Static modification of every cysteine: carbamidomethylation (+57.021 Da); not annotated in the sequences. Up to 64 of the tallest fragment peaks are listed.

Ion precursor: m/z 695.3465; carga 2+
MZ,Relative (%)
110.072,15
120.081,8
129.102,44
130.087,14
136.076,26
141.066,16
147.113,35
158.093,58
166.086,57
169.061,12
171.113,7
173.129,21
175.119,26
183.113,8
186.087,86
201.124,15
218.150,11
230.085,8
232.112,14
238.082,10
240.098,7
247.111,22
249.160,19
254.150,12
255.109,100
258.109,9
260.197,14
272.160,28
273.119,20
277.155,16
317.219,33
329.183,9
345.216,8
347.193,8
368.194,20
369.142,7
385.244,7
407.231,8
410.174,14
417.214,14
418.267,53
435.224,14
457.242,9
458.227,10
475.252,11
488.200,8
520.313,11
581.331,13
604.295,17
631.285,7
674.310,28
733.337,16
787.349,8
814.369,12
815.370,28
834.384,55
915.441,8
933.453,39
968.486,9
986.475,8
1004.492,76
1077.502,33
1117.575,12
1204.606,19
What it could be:
- NASIAVTEEQEAK	0.99
PTMs: none; Formula: C57H96N16O24; Share of listed intensity explained: 58%; Cleavages seen: 11 of 12; Peptide ends: one end was not made by the enzyme
Fragment matches: b3-H2O = 255.109, b2 = 186.087, y9 = 1004.492, a2 = 158.093, y7 = 834.384, y1-H2O = 129.102, y8 = 933.453, y1 = 147.113, internal-ASI = 272.160, b3 = 273.119, b4-H2O = 368.194, y11 = 1204.606, y5 = 604.295, y6 = 733.337, y2-NH3 = 201.124, y1-NH3 = 130.087, b2-NH3 = 169.061, internal-ASI-H2O = 254.150, y10 = 1117.575, y4 = 475.252, y2 = 218.150, y4-NH3 = 458.227, y3-H2O = 329.183, b5 = 457.242, internal-EQ = 258.109, b9 = 915.441, y3 = 347.193, internal-TEEQ = 488.200, y9-H2O = 986.475, internal-EQ-H2O = 240.098, internal-IAVT = 385.244, internal-AV = 171.113

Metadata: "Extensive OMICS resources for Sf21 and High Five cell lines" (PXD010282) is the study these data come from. Organisms in this study: Spodoptera frugiperda and Trichoplusia ni. Conditions of this sample: strain: Sf21; material: cells; extract: tryptic peptides, high pH reversed-phase prefractionated; method: MaxQuant Andromeda peak list, HCD FTMS. Protease used: trypsin. Where isotope peaks gave a fragment's charge, it was converted to its singly charged m/z.